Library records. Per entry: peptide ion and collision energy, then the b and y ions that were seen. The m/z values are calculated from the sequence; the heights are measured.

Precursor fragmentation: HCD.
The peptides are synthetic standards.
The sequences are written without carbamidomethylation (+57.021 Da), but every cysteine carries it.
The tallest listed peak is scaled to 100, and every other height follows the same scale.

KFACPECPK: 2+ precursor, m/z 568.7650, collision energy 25
147.113 2 y1
244.166 26 y2
276.171 19 b2
347.208 8 b3
395.665 5 y6^2+
404.196 13 y3
447.186 1 b7^2+
504.717 10 y8^2+
507.238 16 b4
533.239 1 y4
630.292 57 y5
733.334 10 b6
790.322 27 y6
861.359 88 y7
893.364 23 b7
1008.428 100 y8

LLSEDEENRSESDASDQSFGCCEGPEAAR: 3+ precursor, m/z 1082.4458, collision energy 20
175.119 16 y1
227.175 21 b2
246.156 26 y2
314.207 5 b3
317.193 24 y3
443.250 3 b4
445.195 3 y8^2+
525.211 7 y9^2+
543.289 28 y5
553.721 8 y10^2+
558.277 3 b5
600.310 61 y6
627.255 25 y11^2+
670.772 19 y12^2+
729.353 20 y7
734.801 22 y13^2+
752.824 14 b13^2+
788.342 9 b14^2+
792.314 10 y14^2+
816.362 3 b7
831.858 7 b15^2+
835.830 17 y15^2+
871.349 15 y16^2+
889.372 53 b16^2+
889.383 53 y8
928.862 3 y17^2+
953.401 32 b17^2+
972.378 17 y18^2+
996.917 45 b18^2+
1049.414 22 y9
1070.451 31 b19^2+
1080.416 10 y20^2+
1086.506 9 b9
1098.962 14 b20^2+
1106.435 100 y10
1158.466 7 y21^2+
1173.538 5 b10
1178.977 10 b21^2+
1215.488 11 y22^2+
1253.504 38 y11
1258.992 4 b22^2+
1280.009 10 y23^2+
1302.581 18 b11
1323.514 22 b23^2+
1340.536 36 y12
1344.530 8 y24^2+
1352.025 14 b24^2+
1389.613 7 b12
1402.044 15 y25^2+
1465.072 9 b26^2+
1466.565 8 y26^2+
1468.594 7 y13
1500.591 10 b27^2+
1504.640 11 b13
1510.081 44 y27^2+
1536.109 6 b28^2+
1566.623 4 y28^2+
1575.677 16 b14
1583.621 6 y14
1662.709 8 b15
1670.653 7 y15
1777.736 9 b16
1905.794 5 b17
1992.827 3 b18

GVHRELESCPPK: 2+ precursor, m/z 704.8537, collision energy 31
147.113 3 y1
244.166 19 y2
294.156 3 b3
341.218 100 y3
411.217 4 b7^2+
450.257 4 b4
454.733 2 b8^2+
480.229 8 y8^2+
501.249 6 y4
534.748 15 b9^2+
558.279 1 y9^2+
579.300 3 b5
583.275 8 b10^2+
588.281 10 y5
626.809 6 y10^2+
631.801 3 b11^2+
676.343 1 y11^2+
692.384 5 b6
717.324 3 y6
821.426 15 b7
830.408 2 y7
908.458 6 b8
959.450 5 y8
1068.489 45 b9
1115.551 2 y9
1165.542 2 b10

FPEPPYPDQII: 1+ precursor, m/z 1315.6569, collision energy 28
568.277 2 b5
585.324 12 y5
731.340 29 b6
748.388 2 y6
845.440 6 y7
942.493 100 y8
943.420 8 b8
1071.478 8 b9
1168.589 3 y10
1184.562 14 b10

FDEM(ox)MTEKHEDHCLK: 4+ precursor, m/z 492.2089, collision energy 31
147.113 34 y1
260.197 5 y2
263.103 21 b2
279.147 5 y4^2+
336.660 5 y5^2+
420.228 8 y3
469.711 21 y7^2+
525.564 16 y12^3+
533.759 20 y8^2+
557.286 20 y4
568.578 12 y13^3+
598.280 12 y9^2+
606.920 75 y14^3+
607.241 100 b14^3+
648.804 40 y10^2+
672.313 12 y5
714.324 45 y11^2+
787.842 18 y12^2+
801.356 10 y6
938.415 9 y7

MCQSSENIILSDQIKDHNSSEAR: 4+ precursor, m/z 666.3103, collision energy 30
175.119 4 y1
188.103 2 y3^2+
246.156 16 y2
292.078 24 b2
375.199 1 y3
400.686 3 y7^2+
420.137 8 b3
458.199 1 y8^2+
462.231 3 y4
467.224 1 y12^3+
496.234 4 y13^3+
507.169 5 b4
522.247 7 y9^2+
533.929 9 y14^3+
549.263 6 y5
571.624 5 y15^3+
578.789 5 y10^2+
594.201 2 b5
609.318 2 y16^3+
642.818 9 y11^2+
647.333 1 y17^3+
663.306 7 y6
690.347 1 y18^3+
700.332 14 y12^2+
719.357 2 y19^3+
723.244 5 b6
743.848 65 y13^2+
748.368 3 y20^3+
791.054 3 y21^3+
800.390 100 y14^2+
837.287 22 b7
844.398 3 y22^3+
856.932 49 y15^2+
913.474 7 y16^2+
915.391 10 y8
950.371 14 b8
970.495 4 y17^2+
1035.016 1 y18^2+
1043.486 7 y9
1063.455 2 b9
1078.533 3 y19^2+
1122.049 4 y20^2+
1156.571 2 y10
1284.629 1 y11
1399.656 1 y12
1486.688 1 y13

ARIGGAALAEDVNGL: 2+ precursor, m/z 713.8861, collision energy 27
132.102 4 y1
189.123 17 y2
228.146 6 b2
299.177 2 b7^2+
303.166 41 y3
341.230 3 b3
355.719 11 b8^2+
391.238 17 b9^2+
398.251 3 b4
402.235 3 y4
455.272 3 b5
455.759 11 b10^2+
513.272 50 b11^2+
517.262 5 y5
526.310 13 b6
562.807 10 b12^2+
597.347 33 b7
619.828 7 b13^2+
646.304 4 y6
648.339 42 b14^2+
710.431 75 b8
717.341 4 y7
781.468 50 b9
830.425 2 y8
910.510 40 b10
1025.537 100 b11
1086.543 1 y12
1124.606 61 b12
1238.649 9 b13
1295.670 4 b14

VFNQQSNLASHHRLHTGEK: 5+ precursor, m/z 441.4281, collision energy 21
147.113 5 y1
247.144 15 b2
361.187 8 b3
372.200 2 y9^3+
401.211 9 y10^3+
424.890 46 y11^3+
434.225 2 y4
462.585 37 y12^3+
489.246 25 b4
500.599 54 y13^3+
529.610 100 y14^3+
557.797 4 y9^2+
572.296 5 y15^3+
601.313 14 y10^2+
614.982 3 y16^3+
617.304 7 b5
636.831 29 y11^2+
693.373 7 y12^2+

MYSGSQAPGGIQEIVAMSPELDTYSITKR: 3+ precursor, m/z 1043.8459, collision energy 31
175.119 35 y1
295.111 25 b2
303.214 7 y2
382.143 11 b3
404.262 13 y3
439.165 4 b4
517.346 6 y4
526.197 8 b5
548.803 5 y9^2+
604.378 12 y5
661.851 24 y11^2+
705.367 9 y12^2+
725.292 28 b7
767.441 15 y6
806.406 8 y14^2+
868.489 40 y7
983.516 31 y8
1049.472 8 b11
1096.600 22 y9
1203.123 21 y22^2+
1225.642 11 y10
1238.641 5 y23^2+
1306.573 11 b13
1322.695 100 y11
1409.727 54 y12
1540.768 33 y13
1611.805 34 y14
1710.873 22 y15

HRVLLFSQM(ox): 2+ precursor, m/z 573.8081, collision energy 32
166.053 100 y1
294.112 6 y2
294.167 11 b2
310.206 7 b5^2+
381.144 6 y3
383.740 7 b6^2+
427.256 6 b7^2+
491.285 5 b8^2+
506.320 13 b4
619.404 22 b5
766.472 31 b6
853.504 14 b7
981.563 20 b8

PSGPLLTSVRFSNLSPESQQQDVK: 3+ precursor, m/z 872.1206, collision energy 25
147.113 17 y1
185.092 36 b2
242.114 24 b3
246.181 39 y2
361.208 8 y3
452.250 22 b5
489.267 6 y4
504.795 4 b10^2+
529.759 51 y9^2+
565.334 43 b6
573.275 19 y10^2+
617.325 6 y5
621.846 5 b12^2+
666.382 5 b7
678.867 14 b13^2+
735.409 26 b14^2+
745.384 4 y6
778.925 59 b15^2+
832.416 15 y7
881.940 6 y15^2+
891.973 8 b17^2+
931.474 7 y16^2+
961.458 5 y8
974.990 31 y17^2+
999.518 6 b19^2+
1025.514 100 y18^2+
1058.511 84 y9
1063.547 6 b20^2+
1082.056 40 y19^2+
1138.598 6 y20^2+
1145.543 27 y10
1185.090 19 b22^2+
1187.124 29 y21^2+
1215.635 53 y22^2+
1259.151 49 y23^2+
1469.811 4 b14
1556.843 6 b15

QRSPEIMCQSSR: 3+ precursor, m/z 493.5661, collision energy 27
175.119 4 y1
239.124 1 y4^2+
262.151 4 y2
285.167 2 b2
299.651 9 b5^2+
319.140 15 y5^2+
349.183 21 y3
356.193 9 b6^2+
372.199 2 b3
384.660 17 y6^2+
421.713 7 b7^2+
441.202 2 y7^2+
477.242 39 y4
501.728 2 b8^2+
554.250 1 y9^2+
598.294 78 b5
609.274 1 b10^2+
637.272 100 y5
675.816 2 y11^2+
711.378 68 b6
768.313 50 y6
842.419 18 b7
881.397 7 y7
1002.450 1 b8

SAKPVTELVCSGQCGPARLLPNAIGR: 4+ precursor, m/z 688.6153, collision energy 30
159.076 1 b2
175.119 2 y1
232.140 1 y2
287.171 2 b3
292.674 1 b6^2+
314.182 6 y6^2+
345.224 1 y3
357.195 5 b7^2+
413.737 9 b8^2+
416.262 1 y4
463.271 3 b9^2+
483.293 3 b5
505.317 1 y9^2+
530.305 2 y5
543.287 1 b10^2+
584.340 3 b6
586.803 1 b11^2+
589.362 4 y11^2+
609.642 5 y17^3+
617.873 15 y12^2+
627.357 30 y6
642.665 1 y18^3+
679.343 1 b13^2+
680.359 2 y19^3+
697.888 20 y13^2+
713.383 38 b7
740.441 2 y7
761.917 11 y14^2+
790.428 31 y15^2+
826.467 37 b8
833.944 55 y16^2+
853.525 2 y8
913.959 100 y17^2+
925.535 12 b9
949.964 1 b18^2+
963.493 15 y18^2+
1006.506 2 b19^2+
1020.036 1 y19^2+
1063.048 1 b20^2+
1085.566 1 b10
1172.598 1 b11

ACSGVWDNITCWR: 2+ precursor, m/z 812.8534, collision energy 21
175.119 18 y1
232.075 35 b2
475.197 63 b5
521.229 16 y3
622.277 47 y4
661.276 14 b6
697.320 37 y11^2+
735.361 14 y5
964.431 50 y7
1003.430 12 b9
1150.510 100 y8